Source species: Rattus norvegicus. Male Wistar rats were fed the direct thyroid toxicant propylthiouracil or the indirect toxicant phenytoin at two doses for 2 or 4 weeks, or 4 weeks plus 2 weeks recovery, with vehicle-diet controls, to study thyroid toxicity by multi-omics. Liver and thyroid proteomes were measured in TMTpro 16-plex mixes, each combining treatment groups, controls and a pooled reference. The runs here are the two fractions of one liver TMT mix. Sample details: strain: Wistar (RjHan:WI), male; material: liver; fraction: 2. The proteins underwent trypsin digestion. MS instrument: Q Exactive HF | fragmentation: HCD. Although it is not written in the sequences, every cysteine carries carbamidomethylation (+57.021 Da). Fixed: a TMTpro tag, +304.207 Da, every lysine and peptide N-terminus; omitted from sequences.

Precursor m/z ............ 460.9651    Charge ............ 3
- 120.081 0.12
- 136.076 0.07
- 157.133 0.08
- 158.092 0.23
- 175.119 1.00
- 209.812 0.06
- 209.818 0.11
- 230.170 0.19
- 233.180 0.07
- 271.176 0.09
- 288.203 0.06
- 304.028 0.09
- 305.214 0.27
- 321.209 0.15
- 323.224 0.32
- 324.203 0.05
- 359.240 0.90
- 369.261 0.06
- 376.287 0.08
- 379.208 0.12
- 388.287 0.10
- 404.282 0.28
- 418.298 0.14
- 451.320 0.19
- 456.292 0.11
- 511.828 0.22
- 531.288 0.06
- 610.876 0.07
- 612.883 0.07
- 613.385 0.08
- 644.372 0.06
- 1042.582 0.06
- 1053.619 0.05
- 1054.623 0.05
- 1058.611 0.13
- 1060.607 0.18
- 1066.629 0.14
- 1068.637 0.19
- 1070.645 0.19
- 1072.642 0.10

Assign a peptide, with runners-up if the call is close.
KIGDALR
Reliability: 0.99

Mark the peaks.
{"y1-NH3": 158.092, "y1": 175.119, "y2-NH3": 271.176, "y2": 288.203, "intact tag": 305.214, "y3": 359.240, "b1++": 369.261, "b4++": 511.828, "y5": 531.288, "y6": 644.372}

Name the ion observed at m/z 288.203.
The signal at m/z 288.203 corresponds to y2, namely the last 2 residues (LR), charge 1+.

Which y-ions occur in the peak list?
y1, y2, y3, y5 and y6.

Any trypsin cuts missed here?
1 missed: after K1.